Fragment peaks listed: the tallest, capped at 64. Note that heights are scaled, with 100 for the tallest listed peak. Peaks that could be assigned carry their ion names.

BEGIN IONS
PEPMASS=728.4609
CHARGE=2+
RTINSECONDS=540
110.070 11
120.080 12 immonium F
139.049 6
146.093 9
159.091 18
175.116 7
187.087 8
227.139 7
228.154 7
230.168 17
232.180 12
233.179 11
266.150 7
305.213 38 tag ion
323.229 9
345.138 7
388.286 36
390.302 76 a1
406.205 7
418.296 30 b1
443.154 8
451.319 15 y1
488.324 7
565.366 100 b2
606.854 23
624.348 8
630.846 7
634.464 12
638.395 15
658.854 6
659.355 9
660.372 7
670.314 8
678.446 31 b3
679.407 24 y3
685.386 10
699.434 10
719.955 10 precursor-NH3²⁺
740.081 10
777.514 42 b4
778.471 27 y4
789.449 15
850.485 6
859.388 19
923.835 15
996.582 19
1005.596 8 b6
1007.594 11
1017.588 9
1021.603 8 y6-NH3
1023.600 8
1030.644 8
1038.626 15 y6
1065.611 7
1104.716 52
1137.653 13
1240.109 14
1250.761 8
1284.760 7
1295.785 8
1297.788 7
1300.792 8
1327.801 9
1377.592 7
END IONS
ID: (+304.21)-LFLVNNK(+304.21) (confidence 0.90)
Modifications: a TMTpro tag on the N-terminus and a TMTpro tag on K7
Monoisotopic mass: 1454.9106 Da
Error: -2.3 ppm
Explained intensity: 44%
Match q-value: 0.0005
Protein: Protein phosphatase 1 regulatory subunit 7 (PPP1R7, Q15435)
Observed mass: 1454.907 Da
Order not fixed by the main ion series: none

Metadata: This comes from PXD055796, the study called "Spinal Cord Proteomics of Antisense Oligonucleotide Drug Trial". Biological source: Homo sapiens. The sample: run type: fraction series; material: spinal cord tissue; extract: high-pH reversed-phase peptide fraction; fraction: 49. Proteins were subjected to digestion with trypsin. Spectra were acquired by HCD fragmentation; the instrument was Orbitrap Astral.